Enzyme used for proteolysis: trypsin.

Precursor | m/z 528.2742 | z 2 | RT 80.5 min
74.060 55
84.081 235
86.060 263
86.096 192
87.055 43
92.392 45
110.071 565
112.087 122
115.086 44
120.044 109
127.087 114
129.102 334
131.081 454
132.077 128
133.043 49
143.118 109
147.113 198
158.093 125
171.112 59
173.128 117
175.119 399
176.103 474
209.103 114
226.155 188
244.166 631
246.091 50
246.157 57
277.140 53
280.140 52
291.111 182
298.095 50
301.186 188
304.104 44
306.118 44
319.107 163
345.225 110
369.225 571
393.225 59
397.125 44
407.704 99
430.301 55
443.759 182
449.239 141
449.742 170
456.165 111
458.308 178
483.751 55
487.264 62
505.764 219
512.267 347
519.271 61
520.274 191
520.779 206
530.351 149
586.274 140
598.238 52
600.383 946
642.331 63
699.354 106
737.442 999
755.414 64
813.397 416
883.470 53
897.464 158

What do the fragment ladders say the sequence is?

The 2+ precursor ion, m/z 528.2742, has neutral mass 1054.534 Da.

Reading the y ions from the C-terminus, with water plus a proton (19.018) as the start:
y1 175.119: +156.101 = R
y2 246.157: +71.038 = A
y3 345.225: +99.068 = V
y4 458.308: +113.083 = L/I
y6 600.383: +142.075 = a gap consistent with A + A
y7 737.442: +137.059 = H
y8 897.464: +160.022 = C(+57.02)
End of the y ladder to MH+: 158.08 = T with the terminal +57.02

b ions: N-terminus first, starting mass one proton (1.007):
b? 319.107: +318.100 = a stretch that the mass alone does not identify
b? 456.165: +137.058 = H
b? 598.238: +142.073 = a gap consistent with A + A

These steps get as far as [Carbamidomethyl]-TC[Carbamidomethyl]H<142.073>LVAR, leaving the gaps open. L = Leu or Ile.

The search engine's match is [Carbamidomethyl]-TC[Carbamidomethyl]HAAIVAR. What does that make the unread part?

Gap 142.073 -> AA (142.074)
Peptide mass: 1054.534 Da (calculated).

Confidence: fairly confident, 85%
Assigned peaks: 74.060 (immonium T); 86.096 (immonium L/I); 110.071 (immonium H); 112.087 (immonium R-NH3); 131.081 (a1); 133.043 (immonium C(cam)); 143.118 (int(VA-CO)); 158.093 (y1-NH3); 171.112 (int(VA)); 175.119 (y1); 209.103 (int(HA)); 246.157 (y2); 280.140 (int(HAA)); 291.111 (a2); 298.095 (int(C[Carbamidomethyl]H)); 319.107 (b2); 345.225 (y3); 369.225 (y7^2); 393.225 (int(HAAI)); 449.239 (y8^2); 456.165 (b3); 458.308 (y4); 519.271 (precursor-H2O^2); 598.238 (b5); 600.383 (y6); 737.442 (y7); 897.464 (y8)